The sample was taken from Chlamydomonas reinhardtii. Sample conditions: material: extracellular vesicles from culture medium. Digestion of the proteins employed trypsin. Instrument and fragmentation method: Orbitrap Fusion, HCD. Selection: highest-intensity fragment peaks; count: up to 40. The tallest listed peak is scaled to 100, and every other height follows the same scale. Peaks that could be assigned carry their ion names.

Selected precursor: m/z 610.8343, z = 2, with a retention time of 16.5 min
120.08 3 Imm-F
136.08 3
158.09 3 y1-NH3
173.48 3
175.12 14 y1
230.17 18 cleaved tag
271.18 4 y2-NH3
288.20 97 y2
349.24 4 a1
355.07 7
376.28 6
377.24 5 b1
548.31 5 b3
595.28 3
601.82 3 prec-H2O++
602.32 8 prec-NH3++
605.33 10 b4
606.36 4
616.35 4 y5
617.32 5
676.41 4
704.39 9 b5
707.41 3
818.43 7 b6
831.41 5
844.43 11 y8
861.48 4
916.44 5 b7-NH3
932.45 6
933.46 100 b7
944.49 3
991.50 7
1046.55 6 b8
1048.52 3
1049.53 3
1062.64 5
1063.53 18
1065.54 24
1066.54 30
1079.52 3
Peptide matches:
- (+229.16)-FGNGVNDLR (high, 99%)
PTMs: a TMT 6/10/11-plex tag on the N-terminus
Formula: C50[13C]4H86N15[15N]O16
Mass error: +2.3 ppm
Share of listed intensity explained: 68%
Backbone bonds with an ion: 7 of 8
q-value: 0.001
Protein's organism: Chlamydomonas reinhardtii
Residues the ladder does not order: G2-N3